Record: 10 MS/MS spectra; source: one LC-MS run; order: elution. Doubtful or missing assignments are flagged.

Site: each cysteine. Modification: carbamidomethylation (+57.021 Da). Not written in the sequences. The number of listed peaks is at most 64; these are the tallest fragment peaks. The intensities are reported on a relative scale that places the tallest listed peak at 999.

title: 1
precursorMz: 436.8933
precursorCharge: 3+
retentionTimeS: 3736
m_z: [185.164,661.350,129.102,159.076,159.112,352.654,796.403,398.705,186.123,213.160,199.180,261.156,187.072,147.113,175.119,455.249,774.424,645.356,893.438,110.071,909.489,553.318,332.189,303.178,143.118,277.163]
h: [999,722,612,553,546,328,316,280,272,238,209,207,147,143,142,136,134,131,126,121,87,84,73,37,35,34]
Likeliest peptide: DANVIN[+0.9840]QHIQR
Chance of being right: 75%
Alternatives: DANVINQ[+0.9840]HIQR (prob. 25%)
Labelled peaks (best match): {"175.119": "y1", "303.178": "y2", "553.318": "y4", "277.163": "y4²⁺", "796.403": "y6", "398.705": "y6²⁺", "909.489": "y7", "455.249": "y7²⁺", "187.072": "b2", "159.076": "a2", "110.071": "H immonium"}

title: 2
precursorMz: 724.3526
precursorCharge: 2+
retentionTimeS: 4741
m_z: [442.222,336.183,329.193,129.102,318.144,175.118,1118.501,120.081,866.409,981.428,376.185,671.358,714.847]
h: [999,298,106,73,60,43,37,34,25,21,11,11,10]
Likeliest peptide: STFIDPDGREPGR with an M+1 precursor
Chance of being right: 90%
PTMs: none | Calculated monoisotopic mass: 1445.6899 Da | Matched intensity: 96%
Labelled peaks: {"175.118": "y1", "329.193": "y3", "671.358": "y6", "336.183": "y6²⁺", "442.222": "y8²⁺", "1118.501": "b10", "866.409": "y8-NH3", "981.428": "y9-NH3", "318.144": "b3-H2O", "714.847": "prec-H2O²⁺", "376.185": "int. FID", "120.081": "F immonium"}

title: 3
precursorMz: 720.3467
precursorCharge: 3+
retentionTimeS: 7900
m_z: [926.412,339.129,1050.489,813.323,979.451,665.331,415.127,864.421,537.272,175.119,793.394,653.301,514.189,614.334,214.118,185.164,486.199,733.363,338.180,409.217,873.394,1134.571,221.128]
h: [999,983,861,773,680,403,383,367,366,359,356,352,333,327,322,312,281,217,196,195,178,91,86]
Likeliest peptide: VLCATAM[+15.9949]GSTVADAQQQAYR with an M+2 precursor
Chance of being right: 90%
PTMs: oxidation on M7 | Calculated monoisotopic mass: 2155.9990 Da | Matched intensity: 43%
Labelled peaks: {"175.119": "y1", "338.180": "y2", "409.217": "y3", "537.272": "y4", "665.331": "y5", "793.394": "y6", "864.421": "y7", "979.451": "y8", "1050.489": "y9", "185.164": "a2"}

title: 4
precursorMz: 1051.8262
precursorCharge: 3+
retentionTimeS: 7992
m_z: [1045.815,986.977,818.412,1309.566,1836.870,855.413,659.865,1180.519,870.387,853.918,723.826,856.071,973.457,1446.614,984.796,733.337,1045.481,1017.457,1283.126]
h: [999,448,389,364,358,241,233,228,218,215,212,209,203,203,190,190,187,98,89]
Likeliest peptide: AETATDAAHQRVEGVVAHEYFHNWSGNR with an M+1 precursor
Chance of being right: 90%
PTMs: none | Calculated monoisotopic mass: 3151.4609 Da | Matched intensity: 75%
Labelled peaks: {"733.337": "y6", "870.387": "y7", "1017.457": "y8", "1180.519": "y9", "1309.566": "y10", "1446.614": "y11", "723.826": "y11²⁺", "984.796": "y26³⁺", "818.412": "b16²⁺", "853.918": "b17²⁺", "986.977": "b19²⁺", "1045.481": "prec-H2O³⁺", "1045.815": "prec-NH3³⁺"}

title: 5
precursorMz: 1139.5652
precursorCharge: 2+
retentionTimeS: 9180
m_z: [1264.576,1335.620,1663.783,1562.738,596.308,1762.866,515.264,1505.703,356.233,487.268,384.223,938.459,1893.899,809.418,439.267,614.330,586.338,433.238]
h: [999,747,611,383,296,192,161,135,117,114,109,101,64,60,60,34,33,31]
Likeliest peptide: GGVGLMVTGGIAPNDEGGVYSGAAK with an M+1 precursor
Chance of being right: 90%
PTMs: none | Calculated monoisotopic mass: 2276.1107 Da | Matched intensity: 96%
Labelled peaks: {"433.238": "y5", "596.308": "y6", "809.418": "y9", "938.459": "y10", "1264.576": "y13", "1335.620": "y14", "1505.703": "y16", "1562.738": "y17", "1663.783": "y18", "1762.866": "y19", "1893.899": "y20", "384.223": "b5", "515.264": "b6", "614.330": "b7", "487.268": "a6", "586.338": "a7"}

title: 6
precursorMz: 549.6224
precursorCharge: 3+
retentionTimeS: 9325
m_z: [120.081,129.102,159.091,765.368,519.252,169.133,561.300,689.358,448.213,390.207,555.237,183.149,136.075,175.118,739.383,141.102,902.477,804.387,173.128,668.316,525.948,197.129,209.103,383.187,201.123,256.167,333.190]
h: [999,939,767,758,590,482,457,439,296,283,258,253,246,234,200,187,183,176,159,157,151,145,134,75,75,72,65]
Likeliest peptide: APGFLKDIDGLETNR with an M+1 precursor
Chance of being right: 90%
PTMs: none | Calculated monoisotopic mass: 1644.8471 Da | Matched intensity: 35%
Labelled peaks: {"175.118": "y1", "390.207": "y3", "519.252": "y4", "689.358": "y6", "804.387": "y7", "739.383": "y13²⁺", "141.102": "a2", "120.081": "F immonium"}

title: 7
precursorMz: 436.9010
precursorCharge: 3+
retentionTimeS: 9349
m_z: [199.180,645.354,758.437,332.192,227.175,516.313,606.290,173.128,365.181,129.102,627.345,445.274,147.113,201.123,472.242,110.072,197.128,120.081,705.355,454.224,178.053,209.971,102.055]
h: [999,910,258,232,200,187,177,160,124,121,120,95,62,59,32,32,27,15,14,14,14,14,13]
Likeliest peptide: STVTTLVGEMAAK with an M+1 precursor
Chance of being right: 90%
PTMs: none | Calculated monoisotopic mass: 1306.6803 Da | Matched intensity: 12%
Labelled peaks: {"147.113": "y1", "606.290": "y6", "705.355": "y7", "129.102": "y1-H2O", "201.123": "y2-NH3", "472.242": "b5-H2O", "102.055": "E immonium"}

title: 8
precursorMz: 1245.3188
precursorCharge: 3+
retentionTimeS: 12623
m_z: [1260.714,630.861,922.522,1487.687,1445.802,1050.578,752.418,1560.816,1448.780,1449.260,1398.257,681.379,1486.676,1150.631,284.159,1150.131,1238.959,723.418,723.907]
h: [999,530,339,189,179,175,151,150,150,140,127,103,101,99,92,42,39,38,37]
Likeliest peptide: TTVFNCLTGFYKPSGGTILLDGQPIQGLAGHQIAR with an M+3 precursor
Chance of being right: 55%
Labelled peaks: {"681.379": "y6", "752.418": "y7", "922.522": "y9", "1050.578": "y10", "1260.714": "y12", "630.861": "y12²⁺", "1445.802": "y14", "1560.816": "y15", "1150.131": "y23²⁺", "284.159": "b3-H2O", "1150.631": "y23²⁺ M+1"}

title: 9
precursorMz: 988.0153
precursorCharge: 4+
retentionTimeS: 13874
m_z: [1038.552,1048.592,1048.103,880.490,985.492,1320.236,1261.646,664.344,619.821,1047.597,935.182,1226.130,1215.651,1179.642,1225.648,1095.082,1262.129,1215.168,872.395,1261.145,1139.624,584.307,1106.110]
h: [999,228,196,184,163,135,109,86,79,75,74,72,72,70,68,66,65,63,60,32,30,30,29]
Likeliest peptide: IAHGMFSGALISAAVACTLPGPGTIYLGQQMSFQKPVK with an M+2 precursor
Chance of being right: 60%
Labelled peaks: {"1038.552": "y19²⁺", "1095.082": "y20²⁺", "1225.648": "y22²⁺", "1261.145": "y23²⁺", "872.395": "b9", "985.492": "b10", "664.344": "b14²⁺", "584.307": "b12-H2O²⁺", "619.821": "b13-H2O²⁺", "1261.646": "y23²⁺ M+1"}

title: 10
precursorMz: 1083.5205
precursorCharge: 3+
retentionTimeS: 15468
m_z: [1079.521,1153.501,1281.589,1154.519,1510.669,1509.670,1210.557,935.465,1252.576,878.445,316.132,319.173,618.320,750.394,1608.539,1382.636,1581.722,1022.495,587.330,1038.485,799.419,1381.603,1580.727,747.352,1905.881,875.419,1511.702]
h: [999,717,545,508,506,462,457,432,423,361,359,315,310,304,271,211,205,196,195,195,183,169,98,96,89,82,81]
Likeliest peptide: EGVSLVVDPMSFQYLAGAEVDYQEGLEGSR with an M+3 precursor
Chance of being right: 90%
PTMs: none | Calculated monoisotopic mass: 3244.5234 Da | Matched intensity: 57%
Labelled peaks: {"319.173": "y3", "618.320": "y6", "747.352": "y7", "875.419": "y8", "1038.485": "y9", "1153.501": "y10", "1252.576": "y11", "1381.603": "y12", "1509.670": "y14", "1580.727": "y15", "1281.589": "y23²⁺", "799.419": "b8", "878.445": "b9-H2O", "316.132": "int. PMS", "1510.669": "y14 M+1", "1581.722": "y15 M+1"}

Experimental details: Sampled organism(s): Pseudomonas putida KT2440. Recorded for this sample: strain: PaW85 (KT2440 isogenic); material: whole cells; genotype: wild type; medium: M9 glucose + casamino acids; time: mid-log phase. Enzymatic digestion was performed using trypsin. The spectra were recorded on LTQ Orbitrap XL.